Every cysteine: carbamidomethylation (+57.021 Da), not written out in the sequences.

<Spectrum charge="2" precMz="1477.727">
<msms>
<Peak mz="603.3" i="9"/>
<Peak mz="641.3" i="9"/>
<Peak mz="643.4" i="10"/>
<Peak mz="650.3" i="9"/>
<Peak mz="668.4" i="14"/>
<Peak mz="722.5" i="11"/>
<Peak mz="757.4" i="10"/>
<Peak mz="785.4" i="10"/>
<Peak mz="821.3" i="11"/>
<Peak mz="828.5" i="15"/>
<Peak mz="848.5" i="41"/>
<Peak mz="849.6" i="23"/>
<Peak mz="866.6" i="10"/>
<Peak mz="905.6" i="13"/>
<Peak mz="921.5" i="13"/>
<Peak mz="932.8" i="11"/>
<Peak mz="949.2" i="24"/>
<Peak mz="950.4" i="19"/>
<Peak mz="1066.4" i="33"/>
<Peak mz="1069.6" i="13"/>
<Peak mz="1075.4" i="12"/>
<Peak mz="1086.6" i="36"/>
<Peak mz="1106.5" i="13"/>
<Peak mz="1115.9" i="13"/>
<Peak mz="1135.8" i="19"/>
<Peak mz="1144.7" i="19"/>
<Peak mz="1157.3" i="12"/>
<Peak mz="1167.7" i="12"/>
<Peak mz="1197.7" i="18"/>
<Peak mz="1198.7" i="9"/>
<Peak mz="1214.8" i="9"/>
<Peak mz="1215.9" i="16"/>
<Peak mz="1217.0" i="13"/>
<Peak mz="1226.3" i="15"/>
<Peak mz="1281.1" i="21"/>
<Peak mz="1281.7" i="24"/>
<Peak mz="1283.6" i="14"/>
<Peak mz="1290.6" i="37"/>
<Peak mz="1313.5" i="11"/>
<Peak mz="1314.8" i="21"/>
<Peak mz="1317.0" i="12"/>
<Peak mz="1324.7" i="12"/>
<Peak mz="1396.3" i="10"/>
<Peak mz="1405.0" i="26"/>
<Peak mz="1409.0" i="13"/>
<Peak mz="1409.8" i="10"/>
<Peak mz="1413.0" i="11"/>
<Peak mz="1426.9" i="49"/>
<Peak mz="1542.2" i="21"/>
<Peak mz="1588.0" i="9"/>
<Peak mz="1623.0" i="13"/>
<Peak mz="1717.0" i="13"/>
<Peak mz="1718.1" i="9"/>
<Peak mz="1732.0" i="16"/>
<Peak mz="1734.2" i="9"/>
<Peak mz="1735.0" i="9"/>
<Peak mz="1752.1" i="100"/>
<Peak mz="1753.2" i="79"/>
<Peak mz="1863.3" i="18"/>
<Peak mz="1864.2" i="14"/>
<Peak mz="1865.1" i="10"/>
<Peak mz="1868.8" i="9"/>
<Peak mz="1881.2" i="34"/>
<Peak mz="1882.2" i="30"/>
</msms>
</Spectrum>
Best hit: FLDEYGVSYEPIDIVQHTPTINEFK, probability 0.99
Formula: C137H200N30O43; Monoisotopic mass: 2953.4386 Da; Matched intensity: 47%; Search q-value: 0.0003; From protein: Uncharacterized protein (NWMN_0775, A0A0H3KF92); Position in protein: 19-43; Taxon: Staphylococcus aureus; Residues whose order the peaks leave open: F1-D3, E4-Y5, S8-Y9, P11-D13, I14-V15, H17-T18, P19-K25
What each peak is:
mz,ion
650.3,y5 or b5-H2O
668.4,b5
848.5,y7
849.6,y7 iso1
1066.4,y18 2+
1069.6,y9-NH3
1086.6,y9
1115.9,y19 2+
1197.7,y10-NH3
1198.7,y10-NH3 iso1
1214.8,y10
1290.6,y22 2+
1426.9,y12
1752.1,y15
1753.2,y15 iso1
1868.8,b16
1881.2,y16
1882.2,y16 iso1

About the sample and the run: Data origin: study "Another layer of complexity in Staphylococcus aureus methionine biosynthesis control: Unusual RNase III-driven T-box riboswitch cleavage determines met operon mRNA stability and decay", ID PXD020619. Sample organism: Staphylococcus aureus subsp. aureus str. Newman. Sample details: strain: Newman; material: cells; medium: chemically defined medium without methionine; treatment: methionine addition after methionine deprivation; dose: 10 mM methionine. For digestion, trypsin was used. Fragment masses are of low resolution, good to about 0.5 m/z.